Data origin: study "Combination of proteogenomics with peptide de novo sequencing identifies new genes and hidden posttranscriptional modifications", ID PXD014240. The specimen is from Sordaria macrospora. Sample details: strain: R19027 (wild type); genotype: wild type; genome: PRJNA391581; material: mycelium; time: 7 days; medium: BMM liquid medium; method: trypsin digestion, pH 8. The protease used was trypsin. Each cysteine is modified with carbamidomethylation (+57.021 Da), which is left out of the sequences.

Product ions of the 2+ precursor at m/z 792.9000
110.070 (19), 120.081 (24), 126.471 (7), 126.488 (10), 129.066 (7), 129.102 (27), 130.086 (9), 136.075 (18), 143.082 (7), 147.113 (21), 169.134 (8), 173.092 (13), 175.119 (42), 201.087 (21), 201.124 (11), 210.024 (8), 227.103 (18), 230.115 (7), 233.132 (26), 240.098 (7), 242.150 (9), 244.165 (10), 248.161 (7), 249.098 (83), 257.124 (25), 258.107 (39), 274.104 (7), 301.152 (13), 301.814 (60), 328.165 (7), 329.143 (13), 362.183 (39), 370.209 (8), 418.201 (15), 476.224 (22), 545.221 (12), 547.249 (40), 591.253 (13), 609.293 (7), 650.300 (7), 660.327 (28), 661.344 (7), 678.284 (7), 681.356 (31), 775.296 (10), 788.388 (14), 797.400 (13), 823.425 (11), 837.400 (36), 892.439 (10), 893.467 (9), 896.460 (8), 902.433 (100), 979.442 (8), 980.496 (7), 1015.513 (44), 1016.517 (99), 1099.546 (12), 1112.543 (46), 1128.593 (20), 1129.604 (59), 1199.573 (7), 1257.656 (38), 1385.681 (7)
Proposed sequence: AEGAQLLNQIEQDR [0.99]
Elemental formula: C65H109N21O25 | Calculated monoisotopic mass: 1583.7903 Da | Precursor mass error: -3.1 ppm | Explained intensity: 34% | Bonds covered: 11 of 13 | Taxon: Sordaria macrospora | Order not shown by the fragments: A1-E2, Q12-D13
Peak identities: 175.119: y1, 418.201: y3, 547.249: y4, 660.327: y5, 788.388: y6, 902.433: y7, 1015.513: y8, 1128.593: y9, 201.087: b2, 258.107: b3, 329.143: b4, 797.400: b8, 240.098: b3-H2O, 173.092: a2, 230.115: a3, 301.152: a4, 257.124: internal GAQ, 370.209: internal GAQL